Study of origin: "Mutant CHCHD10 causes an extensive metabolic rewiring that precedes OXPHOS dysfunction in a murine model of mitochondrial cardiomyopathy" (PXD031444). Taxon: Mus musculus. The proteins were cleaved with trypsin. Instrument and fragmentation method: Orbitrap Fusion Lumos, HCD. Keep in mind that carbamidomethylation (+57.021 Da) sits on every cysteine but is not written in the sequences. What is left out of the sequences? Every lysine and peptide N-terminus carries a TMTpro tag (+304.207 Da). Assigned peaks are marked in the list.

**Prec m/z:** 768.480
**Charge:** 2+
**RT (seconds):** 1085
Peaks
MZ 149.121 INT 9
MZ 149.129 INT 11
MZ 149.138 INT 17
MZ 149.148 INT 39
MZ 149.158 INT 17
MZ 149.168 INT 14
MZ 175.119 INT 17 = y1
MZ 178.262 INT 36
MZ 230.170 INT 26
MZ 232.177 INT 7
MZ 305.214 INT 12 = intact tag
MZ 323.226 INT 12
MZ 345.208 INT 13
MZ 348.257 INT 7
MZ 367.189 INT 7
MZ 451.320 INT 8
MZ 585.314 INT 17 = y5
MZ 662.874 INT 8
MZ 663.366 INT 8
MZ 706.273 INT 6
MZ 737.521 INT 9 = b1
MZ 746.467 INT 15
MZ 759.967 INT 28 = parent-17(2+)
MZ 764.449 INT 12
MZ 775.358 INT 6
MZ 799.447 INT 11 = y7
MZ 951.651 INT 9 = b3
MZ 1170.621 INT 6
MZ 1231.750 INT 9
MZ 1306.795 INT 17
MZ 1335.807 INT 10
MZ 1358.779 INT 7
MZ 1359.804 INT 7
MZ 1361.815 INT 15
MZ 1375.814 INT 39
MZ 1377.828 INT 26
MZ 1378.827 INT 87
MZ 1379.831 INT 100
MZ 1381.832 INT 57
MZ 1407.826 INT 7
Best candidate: KLTPQGQR
Probability correct: 85%
Mods: only the fixed ones; Chemical formula: C55[13C]14H120N16[15N]4O18; Bonds covered: 3 of 7; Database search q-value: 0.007; Protein's organism: Mus musculus; Precursor neutral mass: 1534.945 Da; Order not shown by the fragments: L2-T3, P4-Q7